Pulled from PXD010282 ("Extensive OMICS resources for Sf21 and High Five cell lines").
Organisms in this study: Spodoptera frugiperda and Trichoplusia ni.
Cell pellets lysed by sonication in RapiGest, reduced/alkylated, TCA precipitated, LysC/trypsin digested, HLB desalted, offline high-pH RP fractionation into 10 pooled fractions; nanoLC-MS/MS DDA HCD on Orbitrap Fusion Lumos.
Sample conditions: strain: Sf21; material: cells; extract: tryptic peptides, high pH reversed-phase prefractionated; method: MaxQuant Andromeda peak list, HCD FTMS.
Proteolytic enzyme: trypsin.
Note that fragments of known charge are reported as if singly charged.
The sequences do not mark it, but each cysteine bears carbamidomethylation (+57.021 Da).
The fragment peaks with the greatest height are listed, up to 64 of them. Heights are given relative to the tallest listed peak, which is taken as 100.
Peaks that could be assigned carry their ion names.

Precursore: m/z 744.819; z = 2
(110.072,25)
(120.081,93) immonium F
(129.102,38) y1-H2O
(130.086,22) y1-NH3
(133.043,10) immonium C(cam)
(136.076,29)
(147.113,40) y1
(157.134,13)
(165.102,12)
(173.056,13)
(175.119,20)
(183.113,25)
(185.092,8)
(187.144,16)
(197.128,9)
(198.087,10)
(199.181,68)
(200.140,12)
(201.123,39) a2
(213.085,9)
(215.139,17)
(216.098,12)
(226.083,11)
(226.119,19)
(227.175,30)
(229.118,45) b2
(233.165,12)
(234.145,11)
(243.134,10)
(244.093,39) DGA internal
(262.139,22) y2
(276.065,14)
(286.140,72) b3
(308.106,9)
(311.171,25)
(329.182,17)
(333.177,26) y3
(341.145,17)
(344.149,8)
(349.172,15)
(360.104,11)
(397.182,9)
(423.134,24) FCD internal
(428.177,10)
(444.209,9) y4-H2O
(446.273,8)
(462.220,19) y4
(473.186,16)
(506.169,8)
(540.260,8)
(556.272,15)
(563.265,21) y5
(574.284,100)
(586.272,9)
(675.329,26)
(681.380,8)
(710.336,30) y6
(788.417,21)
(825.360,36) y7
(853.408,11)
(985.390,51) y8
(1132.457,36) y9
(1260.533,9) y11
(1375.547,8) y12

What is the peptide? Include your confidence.
LDGAFCDFTEADK
Certainty: 99%

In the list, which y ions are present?
y1, y2, y3, y4, y5, y6, y7, y8, y9, y11 and y12.

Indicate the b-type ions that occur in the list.
b2 and b3.

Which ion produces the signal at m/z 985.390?
mz=985.390; ion=y8; description=the last 8 residues (CDFTEADK), charge 1+

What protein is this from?
SFRICE_003544 (LOC118265403, A0A2H1V6R5, Spodoptera frugiperda), residues 273 to 285 (other genes whose proteins hold it: 1).